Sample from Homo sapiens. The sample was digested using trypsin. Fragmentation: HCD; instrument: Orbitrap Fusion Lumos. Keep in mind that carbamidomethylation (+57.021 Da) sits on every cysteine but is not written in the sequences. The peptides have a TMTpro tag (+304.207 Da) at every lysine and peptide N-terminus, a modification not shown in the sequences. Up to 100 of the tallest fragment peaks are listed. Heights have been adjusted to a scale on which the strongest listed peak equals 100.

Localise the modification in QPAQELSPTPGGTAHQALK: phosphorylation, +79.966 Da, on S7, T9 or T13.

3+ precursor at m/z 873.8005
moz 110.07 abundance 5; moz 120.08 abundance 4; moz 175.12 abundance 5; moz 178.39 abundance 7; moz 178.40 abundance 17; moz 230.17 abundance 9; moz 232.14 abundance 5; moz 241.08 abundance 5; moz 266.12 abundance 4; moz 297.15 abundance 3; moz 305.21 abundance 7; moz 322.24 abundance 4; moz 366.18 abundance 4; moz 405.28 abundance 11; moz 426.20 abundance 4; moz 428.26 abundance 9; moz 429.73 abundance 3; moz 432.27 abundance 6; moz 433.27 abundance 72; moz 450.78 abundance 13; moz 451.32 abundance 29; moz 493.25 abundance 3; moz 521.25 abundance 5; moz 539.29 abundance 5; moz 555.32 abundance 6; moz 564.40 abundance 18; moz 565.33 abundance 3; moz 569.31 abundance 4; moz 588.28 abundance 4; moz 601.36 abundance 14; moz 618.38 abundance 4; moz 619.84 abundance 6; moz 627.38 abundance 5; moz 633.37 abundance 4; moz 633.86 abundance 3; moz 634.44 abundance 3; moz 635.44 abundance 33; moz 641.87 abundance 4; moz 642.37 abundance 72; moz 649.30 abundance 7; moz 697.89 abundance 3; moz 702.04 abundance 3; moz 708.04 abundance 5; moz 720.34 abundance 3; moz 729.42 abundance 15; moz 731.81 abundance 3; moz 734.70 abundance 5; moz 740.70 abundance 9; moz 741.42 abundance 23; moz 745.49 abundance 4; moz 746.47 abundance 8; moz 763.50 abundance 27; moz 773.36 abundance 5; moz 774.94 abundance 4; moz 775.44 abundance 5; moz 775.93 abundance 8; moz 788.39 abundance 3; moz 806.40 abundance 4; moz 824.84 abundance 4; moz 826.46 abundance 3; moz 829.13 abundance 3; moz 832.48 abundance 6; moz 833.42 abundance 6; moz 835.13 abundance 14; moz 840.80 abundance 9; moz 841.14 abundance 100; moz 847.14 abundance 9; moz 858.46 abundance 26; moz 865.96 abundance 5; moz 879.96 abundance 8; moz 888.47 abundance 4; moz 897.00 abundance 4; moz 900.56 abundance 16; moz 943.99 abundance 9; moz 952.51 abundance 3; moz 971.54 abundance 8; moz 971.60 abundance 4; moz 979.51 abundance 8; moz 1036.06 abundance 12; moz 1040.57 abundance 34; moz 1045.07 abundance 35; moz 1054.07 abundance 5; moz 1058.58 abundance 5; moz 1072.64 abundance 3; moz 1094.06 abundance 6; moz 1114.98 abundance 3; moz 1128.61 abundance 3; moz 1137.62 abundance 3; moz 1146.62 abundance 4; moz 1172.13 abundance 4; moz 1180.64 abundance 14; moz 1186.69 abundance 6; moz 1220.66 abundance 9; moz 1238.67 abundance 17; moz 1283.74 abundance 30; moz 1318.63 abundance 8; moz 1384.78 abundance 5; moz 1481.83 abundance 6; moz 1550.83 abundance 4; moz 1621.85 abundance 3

With the modification on S7 there is a fit to y12++ at 741.42, y11 at 1384.78 and y12 at 1481.83; with it on T9 there is not. y10++ at 642.37, y12++ at 741.42 and y10 at 1283.74 can be matched with the modification on S7, but not with it on T13. The peptide is QPAQELS[Phospho]PTPGGTAHQALK, with the modification on S7.

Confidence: firm
What each peak is: y1 at 451.32; y2 at 564.40; y3 at 635.44; y4 at 763.50; y5 at 900.56; y5++ at 450.78; y6 at 971.60; y7 at 1072.64; y8++ at 565.33; y9 at 1186.69; y10 at 1283.74; y10++ at 642.37; y11 at 1384.78; y12 at 1481.83; y12++ at 741.42; y18++ at 1094.06; b1 at 433.27; b3 at 601.36; b4 at 729.42; b5 at 858.46; b6 at 971.54; y4-H2O at 745.49; y4-NH3 at 746.47; y10-H2O++ at 633.37; y10-NH3++ at 633.86; y13-H3PO4++ at 775.93; y14-H3PO4++ at 832.48; y15-H3PO4++ at 897.00; y18-H3PO4++ at 1045.07; b7-H3PO4 at 1040.57; b8-H3PO4 at 1137.62; b9-H3PO4 at 1238.67; b9-H2O at 1318.63; b14-H3PO4 at 1621.85; b15-H3PO4++ at 879.96; b16-H3PO4++ at 943.99; b17-H3PO4++ at 979.51; a1 at 405.28; prec-H3PO4+++ at 841.14; int. HQ at 266.12; int. PAQ at 297.15; int. PAQE at 426.20; int. PGGTAH at 521.25; H immonium at 110.07; tag ion at 305.21